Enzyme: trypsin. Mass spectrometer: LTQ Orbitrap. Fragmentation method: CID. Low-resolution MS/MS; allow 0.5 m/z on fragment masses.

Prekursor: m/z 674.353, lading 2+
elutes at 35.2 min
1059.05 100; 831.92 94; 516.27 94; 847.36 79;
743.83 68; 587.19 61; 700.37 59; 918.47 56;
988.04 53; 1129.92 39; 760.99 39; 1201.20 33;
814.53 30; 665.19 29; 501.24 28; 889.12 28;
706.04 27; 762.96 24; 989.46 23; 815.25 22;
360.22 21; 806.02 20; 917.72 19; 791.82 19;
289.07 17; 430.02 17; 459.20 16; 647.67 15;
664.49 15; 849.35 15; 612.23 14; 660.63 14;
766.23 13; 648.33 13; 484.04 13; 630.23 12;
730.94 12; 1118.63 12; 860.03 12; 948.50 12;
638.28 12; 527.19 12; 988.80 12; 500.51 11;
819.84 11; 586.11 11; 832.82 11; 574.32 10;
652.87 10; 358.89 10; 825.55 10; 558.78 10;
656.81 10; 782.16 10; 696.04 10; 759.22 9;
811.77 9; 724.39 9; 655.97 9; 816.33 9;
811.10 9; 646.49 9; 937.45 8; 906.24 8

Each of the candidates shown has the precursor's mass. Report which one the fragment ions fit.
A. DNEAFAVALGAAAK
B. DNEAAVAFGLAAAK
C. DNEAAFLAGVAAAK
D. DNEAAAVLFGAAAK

C - DNEAAFLAGVAAAK. Count of matched b and y ions: 12 for A, 12 for B, 20 for C and 12 for D.

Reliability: 99%
Peak identities: 289.07 -> y3 | 358.89 -> b3 | 360.22 -> y4 | 430.02 -> b4 | 459.20 -> y5 | 484.04 -> b5-17 | 501.24 -> b5 | 516.27 -> y6 | 587.19 -> y7 | 630.23 -> b6-18 | 648.33 -> b6 | 665.19 -> precursor-18^2+ | 700.37 -> y8 | 760.99 -> b7 | 815.25 -> b8-17 | 816.33 -> b8-17 isotope | 847.36 -> y9 | 889.12 -> b9 | 918.47 -> y10 | 989.46 -> y11 | 1118.63 -> y12 | 1201.20 -> b13